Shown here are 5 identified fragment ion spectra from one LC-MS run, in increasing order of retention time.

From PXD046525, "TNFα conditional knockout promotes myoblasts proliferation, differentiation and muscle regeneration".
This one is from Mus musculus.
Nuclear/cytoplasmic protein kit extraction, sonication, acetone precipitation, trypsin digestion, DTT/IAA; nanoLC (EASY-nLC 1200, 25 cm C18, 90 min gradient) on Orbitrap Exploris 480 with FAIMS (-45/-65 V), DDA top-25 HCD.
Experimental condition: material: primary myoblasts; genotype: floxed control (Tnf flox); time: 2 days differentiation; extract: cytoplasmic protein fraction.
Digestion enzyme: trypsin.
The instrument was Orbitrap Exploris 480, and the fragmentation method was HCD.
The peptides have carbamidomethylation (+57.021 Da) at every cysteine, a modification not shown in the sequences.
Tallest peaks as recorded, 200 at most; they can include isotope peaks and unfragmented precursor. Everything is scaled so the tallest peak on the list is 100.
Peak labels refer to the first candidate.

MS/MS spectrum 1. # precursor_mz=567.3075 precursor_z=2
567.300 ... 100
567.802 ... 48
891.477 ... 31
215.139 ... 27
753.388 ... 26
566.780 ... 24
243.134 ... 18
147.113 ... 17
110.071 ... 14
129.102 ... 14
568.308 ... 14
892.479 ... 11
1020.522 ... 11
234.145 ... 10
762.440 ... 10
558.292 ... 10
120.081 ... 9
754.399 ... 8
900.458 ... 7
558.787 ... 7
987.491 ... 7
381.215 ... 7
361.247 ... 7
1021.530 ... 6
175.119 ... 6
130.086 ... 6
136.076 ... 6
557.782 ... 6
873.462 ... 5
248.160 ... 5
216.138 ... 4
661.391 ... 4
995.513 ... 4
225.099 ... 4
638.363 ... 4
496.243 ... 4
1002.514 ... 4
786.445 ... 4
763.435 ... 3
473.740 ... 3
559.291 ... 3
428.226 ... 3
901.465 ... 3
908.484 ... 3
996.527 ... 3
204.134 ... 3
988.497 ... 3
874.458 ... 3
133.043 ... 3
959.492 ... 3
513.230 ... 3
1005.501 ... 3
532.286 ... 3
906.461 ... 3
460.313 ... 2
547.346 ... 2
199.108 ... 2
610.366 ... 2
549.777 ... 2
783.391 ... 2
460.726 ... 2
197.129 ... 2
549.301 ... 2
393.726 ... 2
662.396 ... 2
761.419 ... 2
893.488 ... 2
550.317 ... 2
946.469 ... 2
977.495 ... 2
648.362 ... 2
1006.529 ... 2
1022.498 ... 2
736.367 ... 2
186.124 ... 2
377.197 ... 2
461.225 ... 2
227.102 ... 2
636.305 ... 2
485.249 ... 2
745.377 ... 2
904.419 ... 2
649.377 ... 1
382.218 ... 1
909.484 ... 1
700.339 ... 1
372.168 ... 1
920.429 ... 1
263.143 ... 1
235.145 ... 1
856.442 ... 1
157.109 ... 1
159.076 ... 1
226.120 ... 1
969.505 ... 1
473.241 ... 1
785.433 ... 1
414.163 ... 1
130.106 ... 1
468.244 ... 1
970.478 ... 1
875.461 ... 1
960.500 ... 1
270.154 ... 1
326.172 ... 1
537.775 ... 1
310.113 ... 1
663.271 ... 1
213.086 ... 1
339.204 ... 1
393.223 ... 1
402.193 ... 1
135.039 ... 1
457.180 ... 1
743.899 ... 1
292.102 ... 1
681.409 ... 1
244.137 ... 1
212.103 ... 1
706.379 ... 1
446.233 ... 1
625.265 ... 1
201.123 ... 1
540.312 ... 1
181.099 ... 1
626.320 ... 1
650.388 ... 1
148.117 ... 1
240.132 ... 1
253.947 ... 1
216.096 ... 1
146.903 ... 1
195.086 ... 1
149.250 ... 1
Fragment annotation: 147.113 [y1 +K], 248.160 [y2 +T], 361.247 [y3 +L], 460.313 [y4 +V], 547.346 [y5 +S], 661.391 [y6 +N], 762.440 [y7 +T], 891.477 [y8 +E], 1020.522 [y9 +E], 243.134 [b2 +LE], 987.491 [b9], 129.102 [y1-H2O], 130.086 [y1-NH3], 873.462 [y8-H2O], 1002.514 [y9-H2O], 970.478 [b9-NH3], 215.139 [a2], 558.292 [prec-H2O++], 130.106 [y1-H2O isotope], 148.117 [y1 isotope], 244.137 [b2 isotope], 662.396 [y6 isotope], 874.458 [y8-H2O isotope], 875.461 [y8-H2O 2nd isotope], 892.479 [y8 isotope], 893.488 [y8 2nd isotope], 988.497 [b9 isotope], 1021.530 [y9 isotope]
Likeliest peptide: LEETNSVLTK, secure, 99%
PTMs: none
Chemical formula: C48H84N12O19
Precursor error: +2.5 ppm
Neutral mass: 1132.600 Da
Stretches of unproven order: none

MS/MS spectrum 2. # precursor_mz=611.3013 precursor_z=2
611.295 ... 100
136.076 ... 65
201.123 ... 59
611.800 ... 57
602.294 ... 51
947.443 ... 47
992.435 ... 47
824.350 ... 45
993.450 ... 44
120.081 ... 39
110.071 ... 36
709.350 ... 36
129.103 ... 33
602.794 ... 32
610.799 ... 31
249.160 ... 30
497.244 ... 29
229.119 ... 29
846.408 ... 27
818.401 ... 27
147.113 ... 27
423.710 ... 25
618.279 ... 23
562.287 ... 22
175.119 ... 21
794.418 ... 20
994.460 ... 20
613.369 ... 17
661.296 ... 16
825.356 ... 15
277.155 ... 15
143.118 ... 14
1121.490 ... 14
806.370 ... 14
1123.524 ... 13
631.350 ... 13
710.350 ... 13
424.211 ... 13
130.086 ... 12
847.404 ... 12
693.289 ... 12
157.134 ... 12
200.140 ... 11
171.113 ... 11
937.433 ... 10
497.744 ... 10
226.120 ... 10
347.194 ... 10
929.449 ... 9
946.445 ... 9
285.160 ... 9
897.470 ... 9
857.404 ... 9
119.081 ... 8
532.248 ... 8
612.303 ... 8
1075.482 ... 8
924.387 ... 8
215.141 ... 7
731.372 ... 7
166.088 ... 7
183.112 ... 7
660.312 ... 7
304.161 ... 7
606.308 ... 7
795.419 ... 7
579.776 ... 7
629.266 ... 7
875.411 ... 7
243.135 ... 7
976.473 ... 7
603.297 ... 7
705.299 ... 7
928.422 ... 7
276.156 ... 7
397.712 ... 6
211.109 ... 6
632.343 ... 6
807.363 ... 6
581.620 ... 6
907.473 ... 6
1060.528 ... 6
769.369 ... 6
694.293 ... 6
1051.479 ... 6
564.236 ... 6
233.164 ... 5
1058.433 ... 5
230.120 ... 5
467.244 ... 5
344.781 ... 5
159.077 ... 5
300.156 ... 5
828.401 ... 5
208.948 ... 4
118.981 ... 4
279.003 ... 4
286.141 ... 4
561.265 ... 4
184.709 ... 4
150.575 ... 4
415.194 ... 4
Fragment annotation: 147.113 [y1 +K], 276.156 [y2 +E], 347.194 [y3 +A], 562.287 [y5 +SQ], 709.350 [y6 +F], 846.408 [y7 +H], 423.710 [y7++], 497.244 [y8++ +F], 229.119 [b2 +EV], 660.312 [b5 +FHF], 875.411 [b7 +SQ], 946.445 [b8 +A], 1075.482 [b9 +E], 129.103 [y1-H2O], 130.086 [y1-NH3], 828.401 [y7-H2O], 415.194 [y7-NH3++], 211.109 [b2-H2O], 857.404 [b7-H2O], 928.422 [b8-H2O], 201.123 [a2], 602.294 [prec-H2O++], 110.071 [immonium H], 120.081 [immonium F], 230.120 [b2 isotope], 424.211 [y7++ isotope], 497.744 [y8++ isotope], 602.794 [prec-H2O++ isotope], 603.297 [prec-H2O++ 2nd isotope], 710.350 [y6 isotope], 847.404 [y7 isotope]
Likeliest peptide: EVFHFSQAEK, secure, 99%
PTMs: none
Chemical formula: C56H80N14O17
Precursor error: +4.5 ppm
Neutral mass: 1220.588 Da
Stretches of unproven order: E1-V2, S6-Q7
Likely interfering peptide: VEGELEEMER [z=2] - 175.119 [y1], 286.141 [b3], 304.161 [y2], 693.289 [y5], 806.370 [y6], 992.435 [y8]

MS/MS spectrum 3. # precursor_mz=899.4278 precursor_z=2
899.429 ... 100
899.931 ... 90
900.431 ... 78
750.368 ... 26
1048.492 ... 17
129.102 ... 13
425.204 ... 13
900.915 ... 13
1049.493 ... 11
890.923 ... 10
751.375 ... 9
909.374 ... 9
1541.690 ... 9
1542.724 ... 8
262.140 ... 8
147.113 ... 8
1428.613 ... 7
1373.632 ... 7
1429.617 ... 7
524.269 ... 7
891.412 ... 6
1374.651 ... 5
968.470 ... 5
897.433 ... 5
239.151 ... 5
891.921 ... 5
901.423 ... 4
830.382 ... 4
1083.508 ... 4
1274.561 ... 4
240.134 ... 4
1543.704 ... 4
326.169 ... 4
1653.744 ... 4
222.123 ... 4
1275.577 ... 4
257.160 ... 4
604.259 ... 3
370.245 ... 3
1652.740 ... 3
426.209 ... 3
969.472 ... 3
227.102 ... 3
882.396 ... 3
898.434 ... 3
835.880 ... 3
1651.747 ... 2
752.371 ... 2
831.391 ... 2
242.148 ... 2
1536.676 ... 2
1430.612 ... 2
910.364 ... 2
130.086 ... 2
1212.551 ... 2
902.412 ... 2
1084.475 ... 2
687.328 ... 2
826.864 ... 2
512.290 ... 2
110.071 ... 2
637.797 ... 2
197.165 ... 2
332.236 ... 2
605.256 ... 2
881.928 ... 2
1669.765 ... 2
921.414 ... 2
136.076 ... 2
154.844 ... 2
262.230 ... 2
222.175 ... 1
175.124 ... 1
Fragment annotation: 147.113 [y1 +K], 262.140 [y2 +D], 425.204 [y3 +Y], 524.269 [y4 +V], 750.368 [y6 +PE], 897.433 [y7 +F], 968.470 [y8 +A], 1083.508 [y9 +D], 1428.613 [y12 +GCQ], 1541.690 [y13 +L], 1669.765 [y14 +Q], 257.160 [b2 +KQ], 370.245 [b3 +L], 830.382 [b7], 1048.492 [b9 +AF], 637.797 [b11++ +PE], 1373.632 [b12 +V], 687.328 [b12++], 1651.747 [b14 +YD], 129.102 [y1-H2O], 130.086 [y1-NH3], 1652.740 [y14-NH3], 826.864 [y14-NH3++], 239.151 [b2-H2O], 240.134 [b2-NH3], 890.923 [prec-NH3++], 899.429 [prec++], 227.102 [int. PE], 242.148 [int. QL], 326.169 [int. PEV], 604.259 [int. PEVYD], 136.076 [immonium Y], 426.209 [y3 isotope], 605.256 [int. PEVYD isotope], 751.375 [y6 isotope], 831.391 [b7 isotope], 898.434 [y7 isotope], 899.931 [prec++ isotope], 900.431 [prec++ 2nd isotope], 969.472 [y8 isotope], 1049.493 [b9 isotope], 1429.617 [y12 isotope], 1430.612 [y12 2nd isotope], 1653.744 [y14-NH3 isotope]
Likeliest peptide: KQLGCQDAFPEVYDK, secure, 99%
PTMs: only the fixed ones
Chemical formula: C79H120N20O26S
Precursor error: +0.4 ppm
Neutral mass: 1796.841 Da
Stretches of unproven order: G4-Q6, P10-E11

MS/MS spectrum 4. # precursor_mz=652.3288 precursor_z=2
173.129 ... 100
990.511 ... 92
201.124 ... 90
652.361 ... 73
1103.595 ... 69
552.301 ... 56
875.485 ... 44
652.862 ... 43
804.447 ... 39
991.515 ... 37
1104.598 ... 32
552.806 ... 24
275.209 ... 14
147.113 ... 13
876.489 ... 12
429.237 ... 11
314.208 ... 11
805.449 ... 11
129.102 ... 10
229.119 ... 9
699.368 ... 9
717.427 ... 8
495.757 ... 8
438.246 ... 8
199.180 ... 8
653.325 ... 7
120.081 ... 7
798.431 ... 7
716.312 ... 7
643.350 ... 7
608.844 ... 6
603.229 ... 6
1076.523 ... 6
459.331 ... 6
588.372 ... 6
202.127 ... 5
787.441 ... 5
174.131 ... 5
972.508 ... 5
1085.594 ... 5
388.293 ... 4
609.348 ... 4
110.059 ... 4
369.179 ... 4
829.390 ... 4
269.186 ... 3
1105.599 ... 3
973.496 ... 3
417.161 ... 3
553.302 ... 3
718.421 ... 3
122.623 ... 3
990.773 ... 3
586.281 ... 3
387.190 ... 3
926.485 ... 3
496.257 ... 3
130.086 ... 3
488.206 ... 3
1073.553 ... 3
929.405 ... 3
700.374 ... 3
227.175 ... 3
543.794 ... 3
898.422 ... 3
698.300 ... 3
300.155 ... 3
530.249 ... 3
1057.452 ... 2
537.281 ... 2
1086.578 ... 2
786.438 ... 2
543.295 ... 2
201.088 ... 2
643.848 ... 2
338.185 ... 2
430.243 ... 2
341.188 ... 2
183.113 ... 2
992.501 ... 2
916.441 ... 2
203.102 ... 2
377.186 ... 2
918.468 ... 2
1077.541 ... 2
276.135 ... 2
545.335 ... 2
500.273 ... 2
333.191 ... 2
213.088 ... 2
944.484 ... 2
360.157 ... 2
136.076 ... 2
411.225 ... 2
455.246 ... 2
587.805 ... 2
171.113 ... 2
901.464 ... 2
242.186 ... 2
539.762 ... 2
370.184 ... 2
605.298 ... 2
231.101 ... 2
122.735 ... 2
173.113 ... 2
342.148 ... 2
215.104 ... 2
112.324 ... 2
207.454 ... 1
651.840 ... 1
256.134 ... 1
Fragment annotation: 147.113 [y1 +K], 341.188 [y3 +HG], 586.281 [y5 +NM], 699.368 [y6 +L], 798.431 [y7 +V], 926.485 [y8 +Q], 1073.553 [y9 +F], 537.281 [y9++], 587.805 [y10++ +T], 231.101 [b2 +ET], 605.298 [b5 +FQV], 129.102 [y1-H2O], 130.086 [y1-NH3], 213.088 [b2-H2O], 360.157 [b3-H2O], 488.206 [b4-H2O], 203.102 [a2], 120.081 [immonium F], 700.374 [y6 isotope]
Likeliest peptide: ETFQVLNMHGK, probable, 90%
PTMs: none
Chemical formula: C57H90N16O17S
Precursor error: +3.1 ppm
Neutral mass: 1302.643 Da
Stretches of unproven order: N7-M8, H9-G10

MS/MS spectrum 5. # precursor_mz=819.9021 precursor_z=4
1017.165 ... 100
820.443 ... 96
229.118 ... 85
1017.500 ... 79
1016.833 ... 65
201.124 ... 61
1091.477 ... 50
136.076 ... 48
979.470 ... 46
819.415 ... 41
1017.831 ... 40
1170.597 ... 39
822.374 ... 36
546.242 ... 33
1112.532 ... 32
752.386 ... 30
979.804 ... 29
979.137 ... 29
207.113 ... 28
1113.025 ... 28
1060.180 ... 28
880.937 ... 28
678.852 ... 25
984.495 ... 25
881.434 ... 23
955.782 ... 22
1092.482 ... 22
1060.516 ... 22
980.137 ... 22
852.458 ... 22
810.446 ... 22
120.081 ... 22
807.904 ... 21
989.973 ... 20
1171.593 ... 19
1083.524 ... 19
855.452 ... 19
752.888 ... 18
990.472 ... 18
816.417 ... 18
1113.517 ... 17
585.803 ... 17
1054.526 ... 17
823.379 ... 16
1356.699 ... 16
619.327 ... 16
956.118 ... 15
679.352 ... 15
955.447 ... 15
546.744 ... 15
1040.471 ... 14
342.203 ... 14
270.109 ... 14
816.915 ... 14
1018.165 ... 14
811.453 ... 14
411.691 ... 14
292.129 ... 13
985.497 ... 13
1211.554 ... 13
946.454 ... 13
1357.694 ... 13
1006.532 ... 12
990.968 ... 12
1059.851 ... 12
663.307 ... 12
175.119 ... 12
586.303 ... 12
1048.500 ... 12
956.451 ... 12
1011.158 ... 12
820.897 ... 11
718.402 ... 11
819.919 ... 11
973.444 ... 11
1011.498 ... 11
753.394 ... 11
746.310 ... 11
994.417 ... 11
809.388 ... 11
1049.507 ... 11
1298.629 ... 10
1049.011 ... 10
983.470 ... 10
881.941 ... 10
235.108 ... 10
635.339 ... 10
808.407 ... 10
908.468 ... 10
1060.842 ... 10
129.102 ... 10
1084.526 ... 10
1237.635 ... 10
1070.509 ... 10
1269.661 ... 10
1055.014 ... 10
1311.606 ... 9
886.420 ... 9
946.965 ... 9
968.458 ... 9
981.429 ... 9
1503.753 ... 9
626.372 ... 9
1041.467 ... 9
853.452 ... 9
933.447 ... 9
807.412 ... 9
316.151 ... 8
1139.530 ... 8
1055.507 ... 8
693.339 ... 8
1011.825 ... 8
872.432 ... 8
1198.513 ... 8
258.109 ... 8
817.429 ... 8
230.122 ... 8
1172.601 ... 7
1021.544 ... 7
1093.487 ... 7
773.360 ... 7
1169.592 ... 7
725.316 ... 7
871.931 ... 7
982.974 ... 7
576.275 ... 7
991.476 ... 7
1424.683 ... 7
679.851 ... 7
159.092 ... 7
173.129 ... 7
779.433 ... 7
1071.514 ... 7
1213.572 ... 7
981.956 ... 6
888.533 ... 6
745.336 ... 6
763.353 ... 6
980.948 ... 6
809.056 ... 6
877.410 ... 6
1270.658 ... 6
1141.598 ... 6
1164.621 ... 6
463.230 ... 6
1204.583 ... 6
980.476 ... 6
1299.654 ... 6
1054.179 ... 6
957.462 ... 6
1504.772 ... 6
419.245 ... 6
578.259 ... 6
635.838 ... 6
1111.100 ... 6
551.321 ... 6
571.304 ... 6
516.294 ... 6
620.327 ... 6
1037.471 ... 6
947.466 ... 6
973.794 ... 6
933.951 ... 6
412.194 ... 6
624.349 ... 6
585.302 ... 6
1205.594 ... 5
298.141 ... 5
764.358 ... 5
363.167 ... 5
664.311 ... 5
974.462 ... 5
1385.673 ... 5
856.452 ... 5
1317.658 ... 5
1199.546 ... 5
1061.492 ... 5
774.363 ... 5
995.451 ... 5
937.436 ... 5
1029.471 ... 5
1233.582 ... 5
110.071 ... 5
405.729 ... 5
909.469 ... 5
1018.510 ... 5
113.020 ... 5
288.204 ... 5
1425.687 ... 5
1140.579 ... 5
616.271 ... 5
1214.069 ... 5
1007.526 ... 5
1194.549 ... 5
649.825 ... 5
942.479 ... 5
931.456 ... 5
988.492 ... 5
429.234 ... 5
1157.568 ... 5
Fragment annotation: 175.119 [y1 +R], 288.204 [y2 +L], 419.245 [y3 +M], 619.327 [y5 +AE], 718.402 [y6 +V], 855.452 [y7 +H], 984.495 [y8 +E], 1170.597 [y10 +SV], 585.803 [y10++], 1269.661 [y11 +V], 635.339 [y11++], 1356.699 [y12 +S], 678.852 [y12++], 1503.753 [y13 +F], 752.386 [y13++], 816.417 [y14++ +Q], 880.937 [y15++ +E], 946.454 [y16++ +M], 989.973 [y17++ +S], 809.056 [y21+++], 955.447 [y25+++], 979.137 [y26+++ +A], 1016.833 [y27+++ +L], 1059.851 [y28+++ +E], 229.118 [b2 +VE], 342.203 [b3 +L], 626.372 [b6 +AGR], 852.458 [b8 +PE], 1006.532 [b10 +PG], 1169.592 [b11 +Y], 585.302 [b11++], 1298.629 [b12 +E], 649.825 [b12++], 1385.673 [b13 +S], 693.339 [b13++], 1211.554 [b22++], 807.412 [y14-H2O++], 807.904 [y14-NH3++], 871.931 [y15-H2O++], 937.436 [y16-H2O++], 995.451 [b18-H2O++], 201.124 [a2], 1141.598 [a11], 207.113 [int. FS-CO], 235.108 [int. FS], 258.109 [int. EQ], 298.141 [int. SVE-H2O], 316.151 [int. SVE], 363.167 [int. QFS], 110.071 [immonium H], 120.081 [immonium F], 136.076 [immonium Y], 230.122 [b2 isotope], 586.303 [y10++ isotope], 620.327 [y5 isotope], 635.838 [y11++ isotope], 679.352 [y12++ isotope], 679.851 [y12++ 2nd isotope], 752.888 [y13++ isotope], 753.394 [y13++ 2nd isotope], 808.407 [y14-NH3++ isotope], 809.388 [y21+++ isotope], 816.915 [y14++ isotope], 856.452 [y7 isotope], 872.432 [y15-H2O++ isotope], 881.434 [y15++ isotope], 881.941 [y15++ 2nd isotope], 955.782 [y25+++ isotope], 956.118 [y25+++ 2nd isotope], 956.451 [y25+++ 3rd isotope], 979.470 [y26+++ isotope], 979.804 [y26+++ 2nd isotope], 980.137 [y26+++ 3rd isotope], 985.497 [y8 isotope], 990.472 [y17++ isotope], 990.968 [y17++ 2nd isotope], 991.476 [y17++ 3rd isotope], 1007.526 [b10 isotope], 1017.165 [y27+++ isotope], 1017.500 [y27+++ 2nd isotope], 1017.831 [y27+++ 3rd isotope], 1060.180 [y28+++ isotope], 1060.516 [y28+++ 2nd isotope], 1060.842 [y28+++ 3rd isotope], 1171.593 [y10 isotope], 1172.601 [y10 2nd isotope], 1270.658 [y11 isotope], 1357.694 [y12 isotope]
Likeliest peptide: VELAGRPEPGYESMEQFSVSVEHVAEMLR, secure, 99%
PTMs: none
Chemical formula: C142H222N38O47S2
Precursor error: +6.2 ppm
Neutral mass: 3275.579 Da
Stretches of unproven order: G5-R6, P7-E8, P9-G10, S20-V21, A25-E26